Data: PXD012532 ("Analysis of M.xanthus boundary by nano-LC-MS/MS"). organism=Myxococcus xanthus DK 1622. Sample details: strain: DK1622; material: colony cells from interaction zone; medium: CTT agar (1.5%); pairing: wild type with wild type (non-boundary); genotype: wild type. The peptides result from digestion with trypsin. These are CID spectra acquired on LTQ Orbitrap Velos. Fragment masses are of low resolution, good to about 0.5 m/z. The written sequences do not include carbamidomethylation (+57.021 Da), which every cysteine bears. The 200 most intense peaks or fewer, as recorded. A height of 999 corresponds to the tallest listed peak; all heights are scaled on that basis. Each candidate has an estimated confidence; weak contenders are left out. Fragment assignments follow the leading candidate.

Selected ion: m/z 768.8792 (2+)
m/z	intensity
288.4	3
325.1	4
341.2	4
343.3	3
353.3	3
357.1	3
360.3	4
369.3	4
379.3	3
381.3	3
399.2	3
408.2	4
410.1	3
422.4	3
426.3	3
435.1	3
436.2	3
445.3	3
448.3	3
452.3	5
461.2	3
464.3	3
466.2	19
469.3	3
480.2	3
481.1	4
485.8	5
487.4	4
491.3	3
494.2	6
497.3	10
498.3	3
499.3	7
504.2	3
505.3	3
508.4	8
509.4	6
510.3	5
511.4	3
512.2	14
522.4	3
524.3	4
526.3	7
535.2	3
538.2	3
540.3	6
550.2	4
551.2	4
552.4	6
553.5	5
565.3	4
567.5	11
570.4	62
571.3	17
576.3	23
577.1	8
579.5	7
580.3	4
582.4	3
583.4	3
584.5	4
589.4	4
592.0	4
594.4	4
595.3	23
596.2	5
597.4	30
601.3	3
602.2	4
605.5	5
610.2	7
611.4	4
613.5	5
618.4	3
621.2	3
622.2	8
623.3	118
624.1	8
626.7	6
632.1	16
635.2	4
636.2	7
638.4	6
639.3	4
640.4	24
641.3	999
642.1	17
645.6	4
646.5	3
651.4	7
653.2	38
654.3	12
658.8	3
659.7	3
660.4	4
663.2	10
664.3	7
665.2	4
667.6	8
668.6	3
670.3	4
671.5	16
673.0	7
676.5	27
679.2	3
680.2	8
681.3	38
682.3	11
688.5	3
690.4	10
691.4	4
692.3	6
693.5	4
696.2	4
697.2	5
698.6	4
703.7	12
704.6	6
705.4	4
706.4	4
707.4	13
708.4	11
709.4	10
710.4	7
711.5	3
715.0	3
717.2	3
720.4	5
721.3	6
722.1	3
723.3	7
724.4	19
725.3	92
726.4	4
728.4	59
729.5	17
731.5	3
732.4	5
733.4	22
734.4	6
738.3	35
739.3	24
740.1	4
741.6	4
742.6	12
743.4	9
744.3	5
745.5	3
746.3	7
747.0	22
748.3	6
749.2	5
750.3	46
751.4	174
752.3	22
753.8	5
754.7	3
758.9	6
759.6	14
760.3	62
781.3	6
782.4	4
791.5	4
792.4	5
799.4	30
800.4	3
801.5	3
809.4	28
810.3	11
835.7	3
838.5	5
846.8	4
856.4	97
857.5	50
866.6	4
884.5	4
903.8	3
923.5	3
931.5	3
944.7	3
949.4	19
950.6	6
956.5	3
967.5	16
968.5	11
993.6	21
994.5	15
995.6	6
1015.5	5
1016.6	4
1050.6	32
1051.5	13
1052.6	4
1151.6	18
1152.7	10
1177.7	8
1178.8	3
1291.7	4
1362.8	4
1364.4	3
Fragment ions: y5 570.4; y7 +GT 728.4; y8 +A 799.4; y9 +G 856.4; y10 +H 993.6; y11 +G 1050.6; y12^2 +T 576.3; y14^2 +AE 676.5; y15^2 +N 733.4; b7 681.3; b8 +G 738.3; b9 +A 809.4; y5 iso1 571.3; b7 iso1 682.3; y7 iso1 729.5; y8 iso1 800.4; b9 iso1 810.3; y9 iso1 857.5; y10 iso1 994.5; y11 iso1 1051.5
Suggested sequence: ANAETGHGAGTPLNAR (99%)
Mods: none
Calculated monoisotopic mass: 1535.7441 Da
Matched intensity: 19%
Bond coverage: 9 of 15
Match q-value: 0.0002
From protein: prolyl oligopeptidase (MXAN_3129, Q1D7P1)
Position in protein: 688-703
Observed mass: 1535.744 Da
Residues the ladder does not order: A3-E4, G10-T11, P12-R16